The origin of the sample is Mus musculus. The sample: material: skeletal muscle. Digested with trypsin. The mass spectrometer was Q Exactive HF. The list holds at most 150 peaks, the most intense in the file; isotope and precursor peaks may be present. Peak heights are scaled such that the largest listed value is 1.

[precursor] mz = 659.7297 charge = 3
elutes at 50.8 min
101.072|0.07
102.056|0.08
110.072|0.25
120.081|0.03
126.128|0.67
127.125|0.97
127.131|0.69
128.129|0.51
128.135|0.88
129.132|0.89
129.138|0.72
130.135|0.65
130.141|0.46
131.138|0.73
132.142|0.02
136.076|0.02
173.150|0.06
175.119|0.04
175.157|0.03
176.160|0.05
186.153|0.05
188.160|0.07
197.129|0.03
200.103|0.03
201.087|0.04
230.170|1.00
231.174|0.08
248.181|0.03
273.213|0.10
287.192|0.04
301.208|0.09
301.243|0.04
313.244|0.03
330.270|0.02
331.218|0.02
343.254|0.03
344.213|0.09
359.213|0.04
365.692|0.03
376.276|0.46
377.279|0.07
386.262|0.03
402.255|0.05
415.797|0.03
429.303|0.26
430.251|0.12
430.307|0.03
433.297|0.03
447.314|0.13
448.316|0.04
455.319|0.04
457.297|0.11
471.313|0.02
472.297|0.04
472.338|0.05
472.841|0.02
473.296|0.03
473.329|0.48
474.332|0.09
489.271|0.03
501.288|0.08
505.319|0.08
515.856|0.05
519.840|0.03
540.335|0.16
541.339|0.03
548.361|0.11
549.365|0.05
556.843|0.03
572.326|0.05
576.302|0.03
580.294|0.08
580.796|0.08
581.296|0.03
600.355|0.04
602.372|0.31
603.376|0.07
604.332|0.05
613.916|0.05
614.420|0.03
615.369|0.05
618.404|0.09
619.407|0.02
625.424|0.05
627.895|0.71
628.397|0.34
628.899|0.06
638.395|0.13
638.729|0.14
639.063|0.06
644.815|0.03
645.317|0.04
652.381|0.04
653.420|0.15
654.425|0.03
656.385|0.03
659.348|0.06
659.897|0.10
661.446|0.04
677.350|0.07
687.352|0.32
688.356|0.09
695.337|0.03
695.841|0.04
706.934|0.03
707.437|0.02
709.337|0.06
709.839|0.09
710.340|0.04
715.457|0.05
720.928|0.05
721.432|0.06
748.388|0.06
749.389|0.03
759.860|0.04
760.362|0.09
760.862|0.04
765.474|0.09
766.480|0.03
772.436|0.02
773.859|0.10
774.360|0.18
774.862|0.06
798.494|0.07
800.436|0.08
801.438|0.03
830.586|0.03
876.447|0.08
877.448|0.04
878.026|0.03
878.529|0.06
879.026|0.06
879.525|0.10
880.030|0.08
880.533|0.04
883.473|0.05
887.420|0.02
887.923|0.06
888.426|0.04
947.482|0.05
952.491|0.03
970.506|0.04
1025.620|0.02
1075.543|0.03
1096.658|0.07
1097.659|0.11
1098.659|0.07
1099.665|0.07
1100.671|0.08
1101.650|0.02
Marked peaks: 376.276 -> y(1); 473.329 -> y(2); 830.586 -> y(3); 415.797 -> y(3)++; 472.338 -> y(4)++; 515.856 -> y(5)++; 301.208 -> b(1); 430.251 -> b(2); 501.288 -> b(3); 572.326 -> b(4); 687.352 -> b(5); 800.436 -> b(6); 455.319 -> y(2)-H2O; 883.473 -> b(7)-CH4SO; 970.506 -> b(8)-CH4SO; 273.213 -> a(1); 402.255 -> a(2); 772.436 -> a(6); 638.395 -> prec-CH4SO+++; 102.056 -> immonium E; 230.170 -> tag ion; 126.128 -> reporter; 127.125 -> reporter; 127.131 -> reporter; 128.129 -> reporter; 128.135 -> reporter; 129.132 -> reporter; 129.138 -> reporter; 130.135 -> reporter; 130.141 -> reporter; 131.138 -> reporter; 132.142 -> reporter isotope; 231.174 -> tag ion isotope; 377.279 -> y(1) isotope; 472.841 -> y(4)++ isotope; 474.332 -> y(2) isotope; 638.729 -> prec-CH4SO+++ isotope; 639.063 -> prec-CH4SO+++ 2nd isotope; 688.356 -> b(5) isotope; 801.438 -> b(6) isotope
Best match: [+229.1629]-AEAADLM[+15.9949]SLK[+229.1629]PK[+229.1629]
Est. probability: 99%
PTMs: a TMT 6/10/11-plex tag on the N-terminus, oxidation on M7, a TMT 6/10/11-plex tag on K10 and a TMT 6/10/11-plex tag on K12
Calculated monoisotopic mass: 1976.1585 Da
Precursor mass error: +4.4 ppm
Share of listed intensity explained: 60%
Bond coverage: 11 of 11
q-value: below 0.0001
Protein: Peroxiredoxin-like 2A (Prxl2a, Q9CYH2)
Protein's organism: Mus musculus
Residues whose order the peaks leave open: none
Likely co-fragmented peptide: [+229.1629]-GGIM[+15.9949]LPEK[+229.1629] (2+), giving 344.213 -> b(2); 457.297 -> b(3); 505.319 -> y(2); 602.372 -> y(3); 604.332 -> b(4); 715.457 -> y(4)